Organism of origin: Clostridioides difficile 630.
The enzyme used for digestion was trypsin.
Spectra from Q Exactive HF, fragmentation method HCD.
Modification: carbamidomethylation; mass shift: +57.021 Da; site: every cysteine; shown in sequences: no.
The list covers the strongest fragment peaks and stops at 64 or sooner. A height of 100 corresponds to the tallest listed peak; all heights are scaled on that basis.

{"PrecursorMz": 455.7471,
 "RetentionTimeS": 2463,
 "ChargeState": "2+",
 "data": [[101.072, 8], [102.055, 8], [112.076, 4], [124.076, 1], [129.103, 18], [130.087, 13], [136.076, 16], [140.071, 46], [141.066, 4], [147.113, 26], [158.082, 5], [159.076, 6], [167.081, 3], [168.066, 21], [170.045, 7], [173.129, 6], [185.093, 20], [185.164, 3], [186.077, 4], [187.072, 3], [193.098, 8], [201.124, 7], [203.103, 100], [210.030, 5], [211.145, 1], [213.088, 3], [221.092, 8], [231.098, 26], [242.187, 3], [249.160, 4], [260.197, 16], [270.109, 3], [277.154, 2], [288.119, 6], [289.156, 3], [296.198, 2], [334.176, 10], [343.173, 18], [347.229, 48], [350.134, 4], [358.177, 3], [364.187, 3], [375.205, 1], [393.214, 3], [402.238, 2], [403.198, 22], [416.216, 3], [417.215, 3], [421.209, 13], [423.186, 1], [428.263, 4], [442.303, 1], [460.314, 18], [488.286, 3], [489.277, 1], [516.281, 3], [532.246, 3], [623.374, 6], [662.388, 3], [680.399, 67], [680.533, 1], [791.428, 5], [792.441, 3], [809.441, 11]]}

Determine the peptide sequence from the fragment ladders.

For precursor m/z 455.7471 and charge 2+: neutral mass 909.480 Da.

The y ladder begins at 19.018 (water plus a proton) and is read from the C-terminus:
y1 147.113: +128.095 = K
y2 260.197: +113.084 = L/I
y3 347.229: +87.032 = S
y4 460.314: +113.085 = L/I
y5 623.374: +163.060 = Y
y6 680.399: +57.025 = G
y7 809.441: +129.042 = E
MH+ minus the last y ion: 101.05 = T

Start at 1.007 (a proton) and follow the b series from the N-terminus:
b2 231.098: +230.091 = tentatively E + T, or M + V, order unknown
b3 288.119: +57.021 = G

Result: TEGYISLK, 909.481 Da (calculated). These steps cannot tell L from I.

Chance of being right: 0.99
Fragment assignments:
- 147.113: y1
- 260.197: y2
- 347.229: y3
- 460.314: y4
- 623.374: y5
- 680.399: y6
- 809.441: y7
- 231.098: b2
- 288.119: b3
- 129.103: y1-H2O
- 130.087: y1-NH3
- 242.187: y2-H2O
- 442.303: y4-H2O
- 662.388: y6-H2O
- 791.428: y7-H2O
- 213.088: b2-H2O
- 270.109: b3-H2O
- 203.103: a2
- 159.076: internal-EG-CO
- 173.129: internal-IS-CO
- 187.072: internal-EG
- 193.098: internal-GY-CO
- 201.124: internal-IS
- 221.092: internal-GY
- 249.160: internal-YI-CO
- 277.154: internal-YI
- 334.176: internal-GYI
- 350.134: internal-EGY
- 364.187: internal-YIS
- 421.209: internal-GYIS
- 102.055: imm(E)
- 136.076: imm(Y)